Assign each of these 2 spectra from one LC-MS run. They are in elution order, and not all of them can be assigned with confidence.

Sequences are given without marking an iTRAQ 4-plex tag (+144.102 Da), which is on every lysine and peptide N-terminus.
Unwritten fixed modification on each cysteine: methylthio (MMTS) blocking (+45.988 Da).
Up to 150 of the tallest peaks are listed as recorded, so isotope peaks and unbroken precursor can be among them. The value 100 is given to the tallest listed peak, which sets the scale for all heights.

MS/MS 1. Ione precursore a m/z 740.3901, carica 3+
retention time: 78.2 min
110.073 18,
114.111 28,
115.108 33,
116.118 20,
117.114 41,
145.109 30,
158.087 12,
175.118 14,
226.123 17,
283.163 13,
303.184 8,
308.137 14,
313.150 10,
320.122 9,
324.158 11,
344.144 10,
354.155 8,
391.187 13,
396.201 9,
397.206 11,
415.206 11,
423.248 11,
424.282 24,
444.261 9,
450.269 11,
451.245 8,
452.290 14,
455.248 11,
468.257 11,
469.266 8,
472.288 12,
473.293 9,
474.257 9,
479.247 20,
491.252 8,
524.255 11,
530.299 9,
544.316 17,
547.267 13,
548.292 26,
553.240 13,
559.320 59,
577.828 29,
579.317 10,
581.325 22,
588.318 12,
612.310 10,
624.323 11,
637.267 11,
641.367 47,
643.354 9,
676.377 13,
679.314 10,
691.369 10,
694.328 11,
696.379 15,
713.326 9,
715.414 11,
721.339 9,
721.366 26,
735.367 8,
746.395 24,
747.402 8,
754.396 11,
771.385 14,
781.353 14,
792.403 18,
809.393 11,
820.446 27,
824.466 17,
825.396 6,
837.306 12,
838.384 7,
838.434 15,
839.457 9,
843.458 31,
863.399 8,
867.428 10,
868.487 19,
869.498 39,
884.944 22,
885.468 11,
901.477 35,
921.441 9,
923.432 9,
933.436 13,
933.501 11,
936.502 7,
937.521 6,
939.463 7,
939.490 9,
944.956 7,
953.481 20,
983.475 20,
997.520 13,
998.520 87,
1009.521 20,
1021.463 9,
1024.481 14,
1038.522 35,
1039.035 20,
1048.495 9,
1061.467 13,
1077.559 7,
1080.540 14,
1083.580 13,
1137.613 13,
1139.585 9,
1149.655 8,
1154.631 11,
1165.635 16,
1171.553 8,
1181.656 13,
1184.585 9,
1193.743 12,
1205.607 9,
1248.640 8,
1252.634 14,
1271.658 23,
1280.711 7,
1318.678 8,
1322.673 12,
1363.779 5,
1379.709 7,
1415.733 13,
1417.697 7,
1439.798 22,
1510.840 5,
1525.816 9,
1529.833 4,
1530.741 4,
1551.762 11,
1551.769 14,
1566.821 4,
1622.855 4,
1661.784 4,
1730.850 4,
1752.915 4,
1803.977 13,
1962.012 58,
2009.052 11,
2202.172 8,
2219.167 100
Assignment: unidentified

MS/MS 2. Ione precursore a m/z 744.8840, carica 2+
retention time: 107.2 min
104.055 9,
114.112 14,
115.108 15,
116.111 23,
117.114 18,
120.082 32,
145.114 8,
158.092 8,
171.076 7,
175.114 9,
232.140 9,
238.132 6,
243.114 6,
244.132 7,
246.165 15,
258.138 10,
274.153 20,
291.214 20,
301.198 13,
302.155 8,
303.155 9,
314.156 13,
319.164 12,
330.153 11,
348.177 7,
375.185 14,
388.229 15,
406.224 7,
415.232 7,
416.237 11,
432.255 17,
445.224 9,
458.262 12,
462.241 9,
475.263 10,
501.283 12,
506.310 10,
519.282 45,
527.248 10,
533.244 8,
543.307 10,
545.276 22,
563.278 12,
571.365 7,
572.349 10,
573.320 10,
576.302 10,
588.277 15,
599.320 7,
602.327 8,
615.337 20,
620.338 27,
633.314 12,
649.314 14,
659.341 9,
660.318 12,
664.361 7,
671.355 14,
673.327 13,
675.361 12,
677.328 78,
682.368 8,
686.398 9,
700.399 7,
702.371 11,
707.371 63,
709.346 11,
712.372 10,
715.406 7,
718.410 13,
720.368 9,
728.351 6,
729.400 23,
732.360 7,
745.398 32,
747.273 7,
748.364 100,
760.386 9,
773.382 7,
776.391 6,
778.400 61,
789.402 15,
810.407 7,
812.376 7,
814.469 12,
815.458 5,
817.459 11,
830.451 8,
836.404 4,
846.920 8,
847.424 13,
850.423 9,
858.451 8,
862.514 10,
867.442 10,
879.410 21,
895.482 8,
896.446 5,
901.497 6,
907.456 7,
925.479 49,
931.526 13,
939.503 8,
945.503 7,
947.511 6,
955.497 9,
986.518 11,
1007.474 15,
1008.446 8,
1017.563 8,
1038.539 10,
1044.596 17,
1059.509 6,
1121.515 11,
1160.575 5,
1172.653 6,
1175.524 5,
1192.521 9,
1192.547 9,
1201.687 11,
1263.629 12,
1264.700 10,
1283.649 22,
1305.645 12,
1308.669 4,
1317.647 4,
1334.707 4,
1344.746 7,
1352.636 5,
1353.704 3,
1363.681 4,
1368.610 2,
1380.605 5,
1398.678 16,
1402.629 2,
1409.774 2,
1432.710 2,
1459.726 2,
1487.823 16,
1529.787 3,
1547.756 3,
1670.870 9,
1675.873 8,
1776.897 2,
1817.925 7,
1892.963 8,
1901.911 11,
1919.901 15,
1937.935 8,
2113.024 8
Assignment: no reliable match

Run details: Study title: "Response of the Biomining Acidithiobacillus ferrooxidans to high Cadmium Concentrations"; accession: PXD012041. Organism: Acidithiobacillus ferrooxidans ATCC 53993. Cells washed, sonicated; proteins precipitated, reduced (TCEP), alkylated (MMTS), trypsin-digested, iTRAQ 4-plex labelled (114 control, 115 adapted 100 mM CdSO4, 116 75 mM CdSO4 shock), pooled; nanoLC C18 250 min gradient, TripleTOF 5600 IDA. The sample: strain: ATCC 53993; material: cells; itraq mix: control (114), adapted to 100 mM CdSO4 (115), 60 min shock in 75 mM CdSO4 (116). Cleaved with trypsin. MS instrument: TripleTOF 5600.